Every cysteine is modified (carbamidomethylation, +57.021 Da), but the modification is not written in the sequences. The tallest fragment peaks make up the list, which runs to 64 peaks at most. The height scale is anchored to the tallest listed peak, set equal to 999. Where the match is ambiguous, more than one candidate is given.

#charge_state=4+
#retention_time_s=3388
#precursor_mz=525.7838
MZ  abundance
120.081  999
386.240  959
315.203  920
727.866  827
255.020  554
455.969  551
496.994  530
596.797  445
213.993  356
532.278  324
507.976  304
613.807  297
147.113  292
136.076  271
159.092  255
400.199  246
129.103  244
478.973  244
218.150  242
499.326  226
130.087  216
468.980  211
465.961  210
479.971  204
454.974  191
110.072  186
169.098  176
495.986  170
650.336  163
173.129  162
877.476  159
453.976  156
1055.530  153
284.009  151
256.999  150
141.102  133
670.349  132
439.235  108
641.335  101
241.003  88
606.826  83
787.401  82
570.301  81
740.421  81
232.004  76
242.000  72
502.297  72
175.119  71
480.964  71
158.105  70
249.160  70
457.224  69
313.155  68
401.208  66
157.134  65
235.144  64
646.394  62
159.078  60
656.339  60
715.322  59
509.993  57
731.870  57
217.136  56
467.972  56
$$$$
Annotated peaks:
  147.113 y1 +K
  218.150 y2 +A
  315.203 y3 +P
  158.105 y3++
  386.240 y4 +A
  499.326 y5 +L
  646.394 y6 +F
  400.199 b3 +YVH
  457.224 b4 +G
  570.301 b5 +I
  641.335 b6 +A
  877.476 b8 +VH
  439.235 b8++
  532.278 b9++ +W
  613.807 b10++ +Y
  670.349 b11++ +L
  727.866 b12++ +D
  129.103 y1-H2O
  130.087 y1-NH3
  235.144 a2
  141.102 int. AP-CO
  169.098 int. AP
  110.072 immonium H
  120.081 immonium F
  136.076 immonium Y
  159.092 immonium W
Candidates: {"YVHGIAVHWYLDFLAPAK": 0.90}
Mods: none; Chemical formula: C104H146N24O23; Monoisotopic mass: 2099.0993 Da; Error: +3.2 ppm; Intensity explained: 55%; Precursor neutral mass: 2099.106 Da; Residues the ladder does not order: Y1-H3, V7-H8

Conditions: The sample under study is from Homo sapiens. The experiment used HCD for fragmentation.